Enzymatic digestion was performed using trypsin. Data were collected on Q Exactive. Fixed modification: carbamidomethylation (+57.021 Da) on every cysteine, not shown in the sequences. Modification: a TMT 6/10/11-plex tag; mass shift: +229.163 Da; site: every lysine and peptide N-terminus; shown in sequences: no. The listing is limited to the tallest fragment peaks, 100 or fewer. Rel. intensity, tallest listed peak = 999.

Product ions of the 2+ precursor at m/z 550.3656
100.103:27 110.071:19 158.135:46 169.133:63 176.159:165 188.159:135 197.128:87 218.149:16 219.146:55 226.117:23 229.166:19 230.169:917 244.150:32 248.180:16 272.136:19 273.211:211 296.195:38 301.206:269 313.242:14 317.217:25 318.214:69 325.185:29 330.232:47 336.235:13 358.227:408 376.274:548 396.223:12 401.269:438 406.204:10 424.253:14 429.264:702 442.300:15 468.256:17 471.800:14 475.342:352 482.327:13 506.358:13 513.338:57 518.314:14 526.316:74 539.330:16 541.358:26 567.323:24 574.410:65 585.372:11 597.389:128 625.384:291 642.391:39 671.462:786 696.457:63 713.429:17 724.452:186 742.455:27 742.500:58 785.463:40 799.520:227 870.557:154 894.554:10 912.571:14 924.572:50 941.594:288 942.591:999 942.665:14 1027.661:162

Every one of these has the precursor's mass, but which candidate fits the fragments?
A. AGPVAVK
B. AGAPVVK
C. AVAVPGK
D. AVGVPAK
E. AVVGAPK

The answer is AGAPVVK, option B. b and y ions with a match: 8 for A, 13 for B, 4 for C, 4 for D and 4 for E.

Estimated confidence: secure
Fragment assignments:
169.133	PV-CO internal
197.128	PV internal
226.117	GAP internal
230.169	intact tag
273.211	a_1
296.195	PVV internal
301.206	b_1
325.185	GAPV internal
330.232	a_2
336.235	y_4^2
358.227	b_2
376.274	y_1
401.269	a_3
429.264	b_3
475.342	y_2
526.316	b_4
541.358	precursor-H2O^2
574.410	y_3
597.389	a_5
625.384	b_5
671.462	y_4
696.457	a_6
724.452	b_6
742.500	y_5
799.520	y_6